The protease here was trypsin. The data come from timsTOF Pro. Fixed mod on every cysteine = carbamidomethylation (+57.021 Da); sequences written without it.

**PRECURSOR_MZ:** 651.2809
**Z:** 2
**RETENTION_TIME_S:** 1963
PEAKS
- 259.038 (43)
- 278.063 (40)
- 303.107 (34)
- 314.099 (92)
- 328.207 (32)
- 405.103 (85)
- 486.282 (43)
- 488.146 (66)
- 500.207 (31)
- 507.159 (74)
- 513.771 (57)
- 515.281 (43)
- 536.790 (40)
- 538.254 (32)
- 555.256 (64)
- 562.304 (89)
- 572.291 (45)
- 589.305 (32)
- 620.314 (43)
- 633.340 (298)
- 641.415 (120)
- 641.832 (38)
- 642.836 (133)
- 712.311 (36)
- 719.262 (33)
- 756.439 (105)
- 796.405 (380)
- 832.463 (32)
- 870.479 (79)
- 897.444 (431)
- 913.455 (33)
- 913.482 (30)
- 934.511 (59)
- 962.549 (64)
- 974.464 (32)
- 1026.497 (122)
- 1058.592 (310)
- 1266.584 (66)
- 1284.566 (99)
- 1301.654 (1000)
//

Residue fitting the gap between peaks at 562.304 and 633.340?
The spacing comes out at 71.036. That corresponds to alanine (A), residue mass 71.037.

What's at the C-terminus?
That is lysine (K).

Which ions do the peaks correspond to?
562.30 (y(5)), 633.34 (y(6) +A), 796.41 (y(7) +Y), 897.44 (y(8) +T), 1026.50 (y(9) +E), 488.15 (b(4)-H2O)

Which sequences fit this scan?
DCETYACAIAK
Chance of being right: 0.99

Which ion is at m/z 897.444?
The ion at m/z 897.444 is y(8), corresponding to the last 8 residues (TYACAIAK), charge 1+.

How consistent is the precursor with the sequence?
Compared with the calculated m/z (651.2787), the error amounts to +3.4 ppm.